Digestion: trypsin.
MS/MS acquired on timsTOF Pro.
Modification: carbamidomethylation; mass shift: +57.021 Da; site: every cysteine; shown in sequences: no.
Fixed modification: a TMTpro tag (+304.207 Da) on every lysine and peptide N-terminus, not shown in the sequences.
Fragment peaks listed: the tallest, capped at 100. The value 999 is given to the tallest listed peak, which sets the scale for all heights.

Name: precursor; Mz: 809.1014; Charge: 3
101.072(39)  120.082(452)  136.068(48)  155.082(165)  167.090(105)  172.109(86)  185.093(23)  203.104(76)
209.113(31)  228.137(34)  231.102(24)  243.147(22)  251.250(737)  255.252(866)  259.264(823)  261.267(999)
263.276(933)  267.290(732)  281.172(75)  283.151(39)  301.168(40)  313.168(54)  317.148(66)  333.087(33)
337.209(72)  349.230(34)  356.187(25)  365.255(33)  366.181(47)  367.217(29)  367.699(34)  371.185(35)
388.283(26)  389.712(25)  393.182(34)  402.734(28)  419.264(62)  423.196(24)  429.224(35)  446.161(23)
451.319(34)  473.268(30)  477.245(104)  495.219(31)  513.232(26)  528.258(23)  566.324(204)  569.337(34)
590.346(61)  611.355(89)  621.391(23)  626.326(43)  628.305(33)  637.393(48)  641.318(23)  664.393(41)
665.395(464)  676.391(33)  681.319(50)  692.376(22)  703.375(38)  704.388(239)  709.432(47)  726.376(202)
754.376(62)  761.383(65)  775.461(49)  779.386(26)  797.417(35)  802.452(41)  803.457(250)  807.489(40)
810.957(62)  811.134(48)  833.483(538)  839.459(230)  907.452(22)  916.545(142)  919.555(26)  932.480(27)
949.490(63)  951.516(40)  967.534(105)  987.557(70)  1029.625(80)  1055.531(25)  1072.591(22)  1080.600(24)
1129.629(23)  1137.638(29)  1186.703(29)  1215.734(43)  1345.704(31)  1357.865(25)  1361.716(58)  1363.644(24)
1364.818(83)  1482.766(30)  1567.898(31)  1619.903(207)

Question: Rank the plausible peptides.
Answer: NFVPAPGQTELQLDCK, 0.99

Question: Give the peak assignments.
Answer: 101.072 = immonium Q, 120.082 = immonium F, 451.319 = y1, 513.232 = int PGQTE, 566.324 = b2, 611.355 = y2, 637.393 = a3, 665.395 = b3, 726.376 = y3, 833.483 = b5, 839.459 = y4, 987.557 = b7, 1080.600 = y6, 1345.704 = b10